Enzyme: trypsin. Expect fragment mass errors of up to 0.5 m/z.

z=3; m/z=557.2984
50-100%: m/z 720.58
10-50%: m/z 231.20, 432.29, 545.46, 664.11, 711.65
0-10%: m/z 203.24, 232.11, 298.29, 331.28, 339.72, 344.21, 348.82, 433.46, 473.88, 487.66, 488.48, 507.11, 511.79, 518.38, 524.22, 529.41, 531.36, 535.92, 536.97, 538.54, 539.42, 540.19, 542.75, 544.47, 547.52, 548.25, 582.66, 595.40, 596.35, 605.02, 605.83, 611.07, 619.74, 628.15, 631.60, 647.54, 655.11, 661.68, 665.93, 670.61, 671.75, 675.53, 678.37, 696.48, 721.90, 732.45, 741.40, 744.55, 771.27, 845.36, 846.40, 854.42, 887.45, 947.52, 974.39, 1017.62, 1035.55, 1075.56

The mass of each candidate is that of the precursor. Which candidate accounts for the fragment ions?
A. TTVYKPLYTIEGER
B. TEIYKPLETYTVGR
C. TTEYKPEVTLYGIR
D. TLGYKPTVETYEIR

Answer: B
Ion types: b and y; matched: 3 for A, 22 for B, 3 for C and 1 for D.

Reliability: 99%
Fragment assignments: 331.28 = y3; 432.29 = y4; 595.40 = y5; 696.48 = y6; 1035.55 = y9; 518.38 = y9 2+; 582.66 = y10 2+; 664.11 = y11 2+; 720.58 = y12 2+; 231.20 = b2; 344.21 = b3; 507.11 = b4; 974.39 = b8; 538.54 = b9 2+; 670.61 = b11 2+; 1017.62 = y9-H2O; 655.11 = y11-H2O 2+; 529.41 = b9-H2O 2+; 203.24 = a2; 433.46 = y4 iso1; 596.35 = y5 iso1